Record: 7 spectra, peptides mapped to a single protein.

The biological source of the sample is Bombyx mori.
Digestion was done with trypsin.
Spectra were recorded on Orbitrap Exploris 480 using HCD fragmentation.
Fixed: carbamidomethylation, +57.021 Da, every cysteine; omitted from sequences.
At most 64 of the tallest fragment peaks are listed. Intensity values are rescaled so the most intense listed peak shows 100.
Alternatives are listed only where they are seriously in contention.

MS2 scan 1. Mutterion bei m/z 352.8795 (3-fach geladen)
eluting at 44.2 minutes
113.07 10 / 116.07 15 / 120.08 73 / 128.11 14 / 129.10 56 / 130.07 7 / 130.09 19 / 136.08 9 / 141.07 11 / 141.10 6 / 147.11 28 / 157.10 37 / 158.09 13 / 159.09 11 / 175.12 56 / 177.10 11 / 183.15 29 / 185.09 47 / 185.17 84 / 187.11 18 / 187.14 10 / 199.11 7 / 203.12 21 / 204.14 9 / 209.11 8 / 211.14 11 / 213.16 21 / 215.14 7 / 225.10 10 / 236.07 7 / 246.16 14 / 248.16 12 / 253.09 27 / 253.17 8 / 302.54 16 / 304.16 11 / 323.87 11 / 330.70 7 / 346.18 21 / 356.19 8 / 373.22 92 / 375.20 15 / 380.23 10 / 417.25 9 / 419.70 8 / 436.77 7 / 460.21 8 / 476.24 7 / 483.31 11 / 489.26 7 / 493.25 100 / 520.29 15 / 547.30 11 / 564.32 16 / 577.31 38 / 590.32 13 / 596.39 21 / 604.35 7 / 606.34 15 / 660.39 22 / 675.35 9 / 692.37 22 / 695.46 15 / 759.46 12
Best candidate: SPIVLM(+15.99)RPK
Probability: 99%
Fragment matches:
129.10	y1-H2O
130.09	y1-NH3
147.11	y1
157.10	a2
185.09	b2
323.87	y8+++
330.70	y5++
380.23	y6++
436.77	y7++
483.31	y4-CH4SO
547.30	y4
596.39	y5-CH4SO
660.39	y5
695.46	y6-CH4SO
759.46	y6

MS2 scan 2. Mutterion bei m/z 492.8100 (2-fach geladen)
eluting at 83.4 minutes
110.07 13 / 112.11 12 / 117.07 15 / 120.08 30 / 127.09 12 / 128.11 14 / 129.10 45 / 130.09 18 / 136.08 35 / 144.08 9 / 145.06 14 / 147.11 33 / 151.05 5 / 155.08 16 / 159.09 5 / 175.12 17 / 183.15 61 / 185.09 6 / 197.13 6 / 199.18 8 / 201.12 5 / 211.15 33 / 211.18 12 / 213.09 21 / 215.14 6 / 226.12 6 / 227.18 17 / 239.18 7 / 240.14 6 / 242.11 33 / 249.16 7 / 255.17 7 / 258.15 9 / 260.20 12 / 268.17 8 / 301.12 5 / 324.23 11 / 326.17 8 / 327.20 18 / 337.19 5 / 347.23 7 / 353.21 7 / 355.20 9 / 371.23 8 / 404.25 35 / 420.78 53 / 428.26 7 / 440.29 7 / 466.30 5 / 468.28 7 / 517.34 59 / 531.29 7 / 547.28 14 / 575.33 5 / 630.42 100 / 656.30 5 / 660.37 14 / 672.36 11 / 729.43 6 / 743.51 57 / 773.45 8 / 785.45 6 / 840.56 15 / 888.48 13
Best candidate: SGPLLLGSIK
Probability: 99%
Fragment matches:
117.07	a2
127.09	internal GP-CO
129.10	y1-H2O
130.09	y1-NH3
145.06	b2
147.11	y1
155.08	internal GP
183.15	internal PL-CO
199.18	internal LL-CO
201.12	internal SI
211.15	internal PL
227.18	internal LL
240.14	internal LGS-H2O
242.11	b3
258.15	internal LGS
260.20	y2
268.17	internal GPL
324.23	internal PLL
327.20	a4
337.19	b4-H2O
347.23	y3
355.20	b4
371.23	internal LLGS
404.25	y4
420.78	y8++
440.29	y9-H2O++
517.34	y5
630.42	y6
743.51	y7
840.56	y8

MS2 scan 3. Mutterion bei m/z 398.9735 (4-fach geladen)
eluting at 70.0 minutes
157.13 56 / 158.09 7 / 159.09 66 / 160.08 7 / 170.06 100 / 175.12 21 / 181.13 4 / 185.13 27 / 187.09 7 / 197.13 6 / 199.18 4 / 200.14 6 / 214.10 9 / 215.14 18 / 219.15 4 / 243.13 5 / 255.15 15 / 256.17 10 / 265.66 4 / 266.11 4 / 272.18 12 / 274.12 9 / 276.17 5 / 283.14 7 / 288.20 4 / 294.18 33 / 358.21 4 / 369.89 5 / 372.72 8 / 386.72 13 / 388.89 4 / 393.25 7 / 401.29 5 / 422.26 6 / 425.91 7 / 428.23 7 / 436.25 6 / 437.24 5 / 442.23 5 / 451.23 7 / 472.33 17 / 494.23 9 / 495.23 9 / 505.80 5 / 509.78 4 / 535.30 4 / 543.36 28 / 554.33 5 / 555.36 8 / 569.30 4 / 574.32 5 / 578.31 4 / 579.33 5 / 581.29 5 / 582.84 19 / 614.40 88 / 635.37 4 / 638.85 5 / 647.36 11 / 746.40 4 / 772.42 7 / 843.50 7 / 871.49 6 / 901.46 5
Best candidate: WLEGPLRPNHVFK
Probability: 99%
Fragment matches:
159.09	imm W
197.13	y3++
265.66	y4++
272.18	a2
276.17	y2-H2O
294.18	y2
369.89	y9+++
388.89	y10+++
393.25	y3
505.80	y8++
554.33	y9++
574.32	y10-NH3++
582.84	y10++
638.85	y11-NH3++
647.36	y11++

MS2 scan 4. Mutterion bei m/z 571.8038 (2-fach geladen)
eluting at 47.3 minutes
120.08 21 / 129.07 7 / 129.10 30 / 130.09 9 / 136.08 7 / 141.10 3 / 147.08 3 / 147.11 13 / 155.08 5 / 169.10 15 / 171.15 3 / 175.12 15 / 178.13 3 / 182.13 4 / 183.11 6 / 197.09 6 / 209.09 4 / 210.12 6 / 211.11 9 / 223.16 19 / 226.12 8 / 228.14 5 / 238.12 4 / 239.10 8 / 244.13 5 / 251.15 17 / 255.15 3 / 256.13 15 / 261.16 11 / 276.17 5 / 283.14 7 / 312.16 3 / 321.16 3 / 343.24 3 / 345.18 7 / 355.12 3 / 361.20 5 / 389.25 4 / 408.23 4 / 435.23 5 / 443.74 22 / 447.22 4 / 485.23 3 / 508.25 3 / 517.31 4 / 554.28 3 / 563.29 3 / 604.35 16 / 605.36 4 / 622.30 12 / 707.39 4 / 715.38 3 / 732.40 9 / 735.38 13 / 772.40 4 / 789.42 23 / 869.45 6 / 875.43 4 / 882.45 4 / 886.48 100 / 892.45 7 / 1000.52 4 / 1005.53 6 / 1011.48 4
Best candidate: HLQENLFNK
Probability: 99%
Fragment matches:
120.08	imm F
129.10	y1-H2O
130.09	y1-NH3
147.11	y1
223.16	a2
244.13	y2-NH3
251.15	b2
261.16	y2
361.20	b3-H2O
408.23	y3
485.23	internal LQEN
508.25	b4
563.29	prec-NH3++
622.30	b5
707.39	a6
735.38	b6
875.43	y7-NH3
882.45	b7
892.45	y7
1005.53	y8

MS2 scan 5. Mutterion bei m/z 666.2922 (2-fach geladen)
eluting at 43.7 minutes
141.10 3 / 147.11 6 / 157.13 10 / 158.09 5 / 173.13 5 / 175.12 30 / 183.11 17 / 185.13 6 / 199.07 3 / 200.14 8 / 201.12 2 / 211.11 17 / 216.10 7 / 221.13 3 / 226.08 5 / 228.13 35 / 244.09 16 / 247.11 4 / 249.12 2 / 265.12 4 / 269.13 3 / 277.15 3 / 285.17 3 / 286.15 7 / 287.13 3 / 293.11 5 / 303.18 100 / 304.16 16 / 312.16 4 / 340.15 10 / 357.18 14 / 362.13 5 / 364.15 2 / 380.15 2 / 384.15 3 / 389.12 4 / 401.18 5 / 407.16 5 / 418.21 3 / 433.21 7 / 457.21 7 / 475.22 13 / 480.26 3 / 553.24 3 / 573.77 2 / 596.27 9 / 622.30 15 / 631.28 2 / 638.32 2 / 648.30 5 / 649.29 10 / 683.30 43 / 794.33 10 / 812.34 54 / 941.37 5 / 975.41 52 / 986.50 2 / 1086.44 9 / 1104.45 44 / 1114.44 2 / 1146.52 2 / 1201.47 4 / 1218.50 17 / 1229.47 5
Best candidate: LNEYESYEER
Probability: 99%
Fragment matches:
158.09	y1-NH3
175.12	y1
200.14	a2
211.11	b2-NH3
216.10	internal NE-CO
226.08	internal NE-H2O
228.13	b2
244.09	internal NE
265.12	internal EY-CO
286.15	y2-H2O
287.13	y2-NH3
293.11	internal EY
304.16	y2
340.15	b3-NH3
357.18	b3
362.13	internal YES-H2O
380.15	internal YES
407.16	internal NEY
433.21	y3
596.27	y4
631.28	b5-H2O
683.30	y5
794.33	y6-H2O
812.34	y6
975.41	y7
1086.44	y8-H2O
1104.45	y8
1201.47	y9-NH3
1218.50	y9

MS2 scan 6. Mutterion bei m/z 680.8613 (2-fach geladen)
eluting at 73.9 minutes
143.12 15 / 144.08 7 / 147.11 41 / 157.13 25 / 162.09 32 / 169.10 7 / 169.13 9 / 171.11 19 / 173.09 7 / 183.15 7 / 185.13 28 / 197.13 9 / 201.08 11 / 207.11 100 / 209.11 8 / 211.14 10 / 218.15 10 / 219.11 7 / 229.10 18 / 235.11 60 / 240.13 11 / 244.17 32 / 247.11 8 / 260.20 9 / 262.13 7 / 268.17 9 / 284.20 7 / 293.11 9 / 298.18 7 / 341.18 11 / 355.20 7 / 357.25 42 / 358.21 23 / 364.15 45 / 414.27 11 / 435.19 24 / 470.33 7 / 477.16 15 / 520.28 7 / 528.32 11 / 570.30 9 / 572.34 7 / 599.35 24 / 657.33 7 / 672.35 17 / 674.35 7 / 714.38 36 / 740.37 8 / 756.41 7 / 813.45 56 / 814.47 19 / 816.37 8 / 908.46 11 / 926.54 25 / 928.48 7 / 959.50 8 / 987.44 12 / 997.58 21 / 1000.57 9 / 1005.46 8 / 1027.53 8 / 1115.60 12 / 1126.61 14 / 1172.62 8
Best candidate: AYEAIVDAGLNPK
Probability: 99%
Fragment matches:
143.12	internal GL-CO
147.11	y1
157.13	internal AI-CO
171.11	internal GL
185.13	internal AI
207.11	a2
235.11	b2
244.17	y2
284.20	internal AIV
293.11	internal YE
341.18	y3-NH3
358.21	y3
364.15	b3
435.19	b4
528.32	y5
599.35	y6
672.35	prec-NH3++
714.38	y7
813.45	y8
926.54	y9
997.58	y10
1126.61	y11

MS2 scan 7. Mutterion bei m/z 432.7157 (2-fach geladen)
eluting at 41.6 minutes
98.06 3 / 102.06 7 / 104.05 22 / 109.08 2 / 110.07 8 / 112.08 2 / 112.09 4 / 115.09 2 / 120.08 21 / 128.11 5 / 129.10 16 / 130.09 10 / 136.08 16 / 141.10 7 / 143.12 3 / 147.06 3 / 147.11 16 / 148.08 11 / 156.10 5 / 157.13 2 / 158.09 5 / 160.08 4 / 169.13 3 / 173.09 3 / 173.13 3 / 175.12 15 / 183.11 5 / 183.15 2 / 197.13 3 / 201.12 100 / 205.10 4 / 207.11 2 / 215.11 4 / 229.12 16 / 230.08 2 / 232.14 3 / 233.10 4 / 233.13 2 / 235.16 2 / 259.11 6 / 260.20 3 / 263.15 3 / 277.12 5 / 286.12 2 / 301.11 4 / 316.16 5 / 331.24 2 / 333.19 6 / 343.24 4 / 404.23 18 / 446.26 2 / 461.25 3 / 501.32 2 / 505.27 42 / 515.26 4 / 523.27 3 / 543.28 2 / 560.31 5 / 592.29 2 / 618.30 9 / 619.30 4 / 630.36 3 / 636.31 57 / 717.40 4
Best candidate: DIMTATGR
Probability: 99%
Fragment matches:
104.05	imm M
112.09	imm R-NH3
158.09	y1-NH3
173.09	internal TA
175.12	y1
201.12	a2
205.10	internal MT-CO
215.11	y2-NH3
229.12	b2
232.14	y2
233.10	internal MT
316.16	y3-NH3
333.19	y3
404.23	y4
505.27	y5
618.30	y6-H2O
636.31	y6

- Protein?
  Fatty acid synthase (O01678).